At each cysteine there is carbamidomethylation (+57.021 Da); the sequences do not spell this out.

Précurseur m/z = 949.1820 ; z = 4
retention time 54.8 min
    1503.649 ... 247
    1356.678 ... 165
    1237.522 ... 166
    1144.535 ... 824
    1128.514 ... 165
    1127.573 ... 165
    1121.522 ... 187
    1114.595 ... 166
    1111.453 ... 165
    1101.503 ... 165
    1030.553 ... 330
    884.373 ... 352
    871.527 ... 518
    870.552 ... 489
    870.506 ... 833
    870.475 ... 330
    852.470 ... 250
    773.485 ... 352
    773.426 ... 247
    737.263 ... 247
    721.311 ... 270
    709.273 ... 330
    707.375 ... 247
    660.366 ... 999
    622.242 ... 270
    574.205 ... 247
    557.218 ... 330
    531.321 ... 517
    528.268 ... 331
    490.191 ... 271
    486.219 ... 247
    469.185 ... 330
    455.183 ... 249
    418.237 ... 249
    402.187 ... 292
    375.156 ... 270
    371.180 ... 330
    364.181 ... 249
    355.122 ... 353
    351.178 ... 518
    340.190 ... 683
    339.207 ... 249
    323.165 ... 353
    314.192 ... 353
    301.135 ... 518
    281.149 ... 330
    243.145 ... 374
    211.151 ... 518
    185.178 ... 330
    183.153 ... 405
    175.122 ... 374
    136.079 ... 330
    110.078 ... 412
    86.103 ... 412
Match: TTDM(+15.99)NNMCMFDGYTHYLNLVLVNCPIELSGVR
Confidence: 0.25
Close rivals: TTDMNNM(+15.99)CMFDGYTHYLNLVLVNCPIELSGVR (0.20); TTDMNNMCM(+15.99)FDGYTHYLNLVLVNCPIELSGVR (0.15)
The fragments leave the site open.
Precursor neutral mass: 3792.699 Da
Explained peaks (top candidate): 660.366 = y6 | 870.506 = y8 | 531.321 = y5 | 175.122 = y1 | 1030.553 = y9 | 418.237 = y4 | 1127.573 = y10-NH3

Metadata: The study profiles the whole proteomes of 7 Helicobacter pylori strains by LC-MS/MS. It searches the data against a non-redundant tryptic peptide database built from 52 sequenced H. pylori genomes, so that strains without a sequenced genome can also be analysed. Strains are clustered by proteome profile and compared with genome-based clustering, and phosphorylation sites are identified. Experimental condition: organism: Helicobacter pylori. Digestion enzyme: trypsin.